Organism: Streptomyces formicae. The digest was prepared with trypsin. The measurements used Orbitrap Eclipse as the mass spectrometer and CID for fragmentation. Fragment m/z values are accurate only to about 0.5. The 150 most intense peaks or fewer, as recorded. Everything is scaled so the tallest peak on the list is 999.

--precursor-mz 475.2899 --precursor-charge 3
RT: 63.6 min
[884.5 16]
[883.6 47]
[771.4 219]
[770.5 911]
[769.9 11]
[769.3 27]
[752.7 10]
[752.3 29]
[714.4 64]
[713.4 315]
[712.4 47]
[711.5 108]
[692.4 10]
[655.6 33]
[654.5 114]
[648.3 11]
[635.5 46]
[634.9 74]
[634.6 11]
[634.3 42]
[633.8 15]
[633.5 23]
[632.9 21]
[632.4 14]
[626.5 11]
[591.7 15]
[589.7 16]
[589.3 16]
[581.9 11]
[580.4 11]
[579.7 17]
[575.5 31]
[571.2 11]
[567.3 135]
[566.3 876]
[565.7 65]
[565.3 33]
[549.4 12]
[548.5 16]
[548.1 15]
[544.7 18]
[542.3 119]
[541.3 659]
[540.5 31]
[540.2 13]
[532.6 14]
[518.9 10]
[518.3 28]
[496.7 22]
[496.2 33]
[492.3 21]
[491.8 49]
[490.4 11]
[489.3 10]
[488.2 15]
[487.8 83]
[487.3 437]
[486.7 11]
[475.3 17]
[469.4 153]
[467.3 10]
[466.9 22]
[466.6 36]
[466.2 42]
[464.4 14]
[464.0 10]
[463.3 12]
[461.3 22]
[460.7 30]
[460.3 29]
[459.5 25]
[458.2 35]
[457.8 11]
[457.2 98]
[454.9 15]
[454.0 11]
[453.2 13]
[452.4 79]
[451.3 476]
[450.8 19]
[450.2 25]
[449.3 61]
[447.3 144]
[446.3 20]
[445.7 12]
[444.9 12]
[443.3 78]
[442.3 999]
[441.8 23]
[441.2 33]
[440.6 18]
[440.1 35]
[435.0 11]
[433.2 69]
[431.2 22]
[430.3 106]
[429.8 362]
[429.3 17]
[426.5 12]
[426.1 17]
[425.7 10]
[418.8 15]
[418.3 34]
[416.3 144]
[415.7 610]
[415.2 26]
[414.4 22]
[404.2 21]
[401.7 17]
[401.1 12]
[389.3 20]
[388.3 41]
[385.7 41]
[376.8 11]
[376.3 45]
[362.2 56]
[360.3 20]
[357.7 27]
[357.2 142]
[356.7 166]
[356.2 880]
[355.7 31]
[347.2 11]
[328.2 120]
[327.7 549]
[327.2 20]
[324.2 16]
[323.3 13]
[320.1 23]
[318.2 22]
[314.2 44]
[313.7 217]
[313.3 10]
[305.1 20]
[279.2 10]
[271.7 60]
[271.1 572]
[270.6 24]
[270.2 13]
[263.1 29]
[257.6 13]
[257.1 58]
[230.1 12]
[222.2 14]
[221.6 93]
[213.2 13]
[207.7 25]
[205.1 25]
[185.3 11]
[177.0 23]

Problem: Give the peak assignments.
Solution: b1 or y5++ (442.3), y4 (770.5), b4++ (356.2), y2 (566.3), b2 (541.3), b2++ (271.1), b3++ (327.7), y1 (451.3), b6++ (487.3), b5++ (429.8), y3 (713.4), y4 M+1 (771.4), precursor-H2O+++ (469.4), y2 M+1 (567.3), b2 M+1 (542.3), b3 (654.5), b4 (711.5), b1++ (221.6), y1 M+1 (452.4), y3 M+1 (714.4), y6++ (491.8), b4 M+1 (712.4), y5 (883.6), b3 M+1 (655.6), y5 M+1 (884.5)

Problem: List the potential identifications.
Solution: (tmtpro)-HVLGFDK(tmtpro) - 99%

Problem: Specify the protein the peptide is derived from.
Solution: Cysteine dioxygenase (KY5_6357c, A0A291QIV5), residues 73 to 79.

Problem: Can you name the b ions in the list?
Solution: b1, b2, b3, b4, b5 and b6.

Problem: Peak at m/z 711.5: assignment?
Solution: At m/z 711.5 the ion is b4, which denotes the first 4 residues (HVLG), charge 1+.

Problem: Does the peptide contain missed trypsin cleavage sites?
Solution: Count: 0.